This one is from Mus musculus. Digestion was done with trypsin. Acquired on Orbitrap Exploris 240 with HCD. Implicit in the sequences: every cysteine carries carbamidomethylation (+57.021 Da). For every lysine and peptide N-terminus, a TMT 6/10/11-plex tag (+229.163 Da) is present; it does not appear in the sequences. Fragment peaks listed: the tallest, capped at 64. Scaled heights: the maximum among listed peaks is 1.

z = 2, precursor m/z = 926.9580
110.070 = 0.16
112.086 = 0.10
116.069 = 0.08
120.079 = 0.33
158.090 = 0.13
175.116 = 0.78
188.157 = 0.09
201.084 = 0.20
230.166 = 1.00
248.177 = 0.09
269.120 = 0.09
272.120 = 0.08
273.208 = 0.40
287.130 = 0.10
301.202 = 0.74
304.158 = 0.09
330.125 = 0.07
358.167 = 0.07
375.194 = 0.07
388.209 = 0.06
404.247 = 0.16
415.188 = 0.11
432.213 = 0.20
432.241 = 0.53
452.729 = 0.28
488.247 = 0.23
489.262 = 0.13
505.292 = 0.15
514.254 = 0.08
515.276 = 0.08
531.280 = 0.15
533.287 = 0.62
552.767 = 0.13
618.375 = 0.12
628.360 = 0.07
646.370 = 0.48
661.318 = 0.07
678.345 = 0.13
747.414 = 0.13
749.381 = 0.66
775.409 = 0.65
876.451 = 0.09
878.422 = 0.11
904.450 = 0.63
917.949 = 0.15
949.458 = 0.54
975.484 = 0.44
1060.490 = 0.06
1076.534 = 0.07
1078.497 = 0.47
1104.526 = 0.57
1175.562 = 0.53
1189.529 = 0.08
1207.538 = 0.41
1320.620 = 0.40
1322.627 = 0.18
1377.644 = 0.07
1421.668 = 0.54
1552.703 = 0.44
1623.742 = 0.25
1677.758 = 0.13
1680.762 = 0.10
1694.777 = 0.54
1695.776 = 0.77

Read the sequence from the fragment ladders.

The neutral mass of the precursor (m/z 926.9580, 2+) is 1851.901 Da.

The y-ion series, read from the C-terminus, with a start of 19.018 (water plus a proton):
y1 175.116: +156.098 = R
y2 304.158: +129.042 = E
y3 375.194: +71.036 = A
y4 432.213: +57.019 = G
y5 531.280: +99.067 = V
y6 678.345: +147.065 = F
y7 749.381: +71.036 = A
y8 878.422: +129.041 = E
y9 949.458: +71.036 = A
y10 1078.497: +129.039 = E
y11 1207.538: +129.041 = E
y12 1320.620: +113.082 = L/I
y13 1421.668: +101.048 = T
y14 1552.703: +131.035 = M
The gap from the last y ion to the whole peptide (MH+) is 300.21, which corresponds to A with the terminal +229.16

The b series is read from the N-terminus and starts from a proton (1.007):
b1 301.202: +300.195 = A with the terminal +229.16
b2 432.241: +131.039 = M
b3 533.287: +101.046 = T
b4 646.370: +113.083 = L/I
b5 775.409: +129.039 = E
b6 904.450: +129.041 = E
b7 975.484: +71.034 = A
b8 1104.526: +129.042 = E
b9 1175.562: +71.036 = A
b10 1322.627: +147.065 = F

Matched to AMTLEEAEAFVGAER, 1851.924 Da calc. The mass differences alone cannot distinguish L from I.

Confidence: 99%
Interpreted peaks:
| m/z | ion |
|---|---|
| 175.116 | y1 +R |
| 304.158 | y2 +E |
| 375.194 | y3 +A |
| 432.213 | y4 +G |
| 531.280 | y5 +V |
| 678.345 | y6 +F |
| 749.381 | y7 +A |
| 878.422 | y8 +E |
| 949.458 | y9 +A |
| 1078.497 | y10 +E |
| 1207.538 | y11 +E |
| 1320.620 | y12 +L |
| 1421.668 | y13 +T |
| 1552.703 | y14 +M |
| 301.202 | b1 +A |
| 432.241 | b2 +M |
| 533.287 | b3 +T |
| 646.370 | b4 +L |
| 775.409 | b5 +E |
| 904.450 | b6 +E |
| 975.484 | b7 +A |
| 1104.526 | b8 +E |
| 1175.562 | b9 +A |
| 1322.627 | b10 +F |
| 158.090 | y1-NH3 |
| 287.130 | y2-NH3 |
| 358.167 | y3-NH3 |
| 415.188 | y4-NH3 |
| 514.254 | y5-NH3 |
| 661.318 | y6-NH3 |
| 1060.490 | y10-H2O |
| 1189.529 | y11-H2O |
| 515.276 | b3-H2O |
| 628.360 | b4-H2O |
| 273.208 | a1 |
| 404.247 | a2 |
| 505.292 | a3 |
| 618.375 | a4 |
| 747.414 | a5 |
| 876.451 | a6 |
| 1076.534 | a8 |
| 917.949 | prec-H2O²⁺ |
| 201.084 | int EA |
| 272.120 | int AEA |
| 330.125 | int EEA |
| 112.086 | immonium R-NH3 |
| 120.079 | immonium F |
| 230.166 | whole tag |